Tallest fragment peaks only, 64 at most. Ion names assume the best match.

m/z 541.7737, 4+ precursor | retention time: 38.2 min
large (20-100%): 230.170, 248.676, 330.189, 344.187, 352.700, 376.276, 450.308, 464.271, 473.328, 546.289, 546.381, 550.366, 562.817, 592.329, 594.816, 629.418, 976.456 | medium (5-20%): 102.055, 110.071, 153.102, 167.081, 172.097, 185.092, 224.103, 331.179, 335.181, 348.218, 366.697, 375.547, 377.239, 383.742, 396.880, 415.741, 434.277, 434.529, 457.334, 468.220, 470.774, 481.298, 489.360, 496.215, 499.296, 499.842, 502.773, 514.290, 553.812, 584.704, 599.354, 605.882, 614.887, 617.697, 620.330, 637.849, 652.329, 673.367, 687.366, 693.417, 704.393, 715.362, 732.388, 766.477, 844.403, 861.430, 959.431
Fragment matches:
  102.055 Imm-E
  110.071 Imm-H
  230.170 intact tag
  376.276 y1
  377.239 b1
  383.742 y5-CH4SO++
  396.880 y9+++
  415.741 y5++
  464.271 b2
  470.774 y7-CH4SO++
  489.360 y2
  496.215 int(PSSSH)
  502.773 y7++
  514.290 y8-CH4SO++
  546.289 y8++
  546.381 y3
  562.817 y9-CH4SO++
  592.329 b3
  594.816 y9++
  620.330 y10-CH4SO++
  629.418 y4-CH4SO
  652.329 y10++
  693.417 y4
  704.393 a5
  715.362 b5-NH3
  732.388 b5
  766.477 y5-CH4SO
  844.403 b6-NH3
  861.430 b6
  959.431 b7-NH3
  976.456 b7
Possible peptides:
  [TMT6plex]-FSQS[Dehydrated]AEDPSSSHM[Oxidation]GIK[TMT6plex] (confidence 0.90)
PTMs: a TMT 6/10/11-plex tag on the N-terminus, dehydration on S4, oxidation on M13 and a TMT 6/10/11-plex tag on K16 | Theoretical neutral mass: 2163.0672 Da | Precursor error: -0.7 ppm | Bonds covered: 13 of 15 | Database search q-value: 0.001 | Species: Mus musculus | Residues whose order the peaks leave open: S4-A5

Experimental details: Sample: Mus musculus. Digestion protease: trypsin. Spectra from Orbitrap Fusion Lumos.